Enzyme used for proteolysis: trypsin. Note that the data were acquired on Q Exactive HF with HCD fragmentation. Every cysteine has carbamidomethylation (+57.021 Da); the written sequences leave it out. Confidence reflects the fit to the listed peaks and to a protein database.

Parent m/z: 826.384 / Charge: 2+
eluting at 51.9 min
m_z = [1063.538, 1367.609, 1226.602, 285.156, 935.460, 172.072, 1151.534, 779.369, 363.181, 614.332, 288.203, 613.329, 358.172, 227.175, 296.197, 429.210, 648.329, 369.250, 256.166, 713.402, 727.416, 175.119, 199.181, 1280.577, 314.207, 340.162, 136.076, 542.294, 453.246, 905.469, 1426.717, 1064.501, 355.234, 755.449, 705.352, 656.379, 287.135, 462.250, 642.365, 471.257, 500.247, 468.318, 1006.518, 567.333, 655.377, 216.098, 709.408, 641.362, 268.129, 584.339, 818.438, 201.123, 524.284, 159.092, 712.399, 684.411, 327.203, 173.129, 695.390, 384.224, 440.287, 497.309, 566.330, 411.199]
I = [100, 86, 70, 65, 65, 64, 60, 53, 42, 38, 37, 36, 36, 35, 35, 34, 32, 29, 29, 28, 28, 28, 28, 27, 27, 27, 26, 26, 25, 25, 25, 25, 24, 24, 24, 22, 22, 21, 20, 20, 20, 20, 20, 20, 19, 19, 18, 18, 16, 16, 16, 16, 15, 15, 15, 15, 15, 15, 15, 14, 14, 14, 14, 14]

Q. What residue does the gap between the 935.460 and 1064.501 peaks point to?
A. A residue mass of 129.043, that of glutamate (E), matches the observed gap of 129.041.

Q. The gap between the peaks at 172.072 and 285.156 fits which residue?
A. gap=113.084; residue=leucine or isoleucine (L/I); residue mass=113.084

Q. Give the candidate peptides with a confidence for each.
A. NGLSESEGVMWVGMR (confidence 99%)

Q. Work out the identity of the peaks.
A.
m/z 159.09: immonium W
m/z 172.07: b2+
m/z 175.12: y1+
m/z 268.13: b3-NH3+
m/z 285.16: b3+
m/z 363.18: y3+
m/z 462.25: y4+
m/z 648.33: y5+
m/z 779.37: y6+
m/z 935.46: y8+
m/z 1064.50: y9+
m/z 1151.53: y10+
m/z 1280.58: y11+
m/z 1367.61: y12+
Apparently also in the isolation window: LLSLYGTSLSQSDIR (2+, m/z 826.95): b2+ 227.18, y2+ 288.20, b3+ 314.21, y6+ 705.35, y7+ 818.44, y8+ 905.47, y9+ 1006.52, y10+ 1063.54, y11+ 1226.60, y13+ 1426.72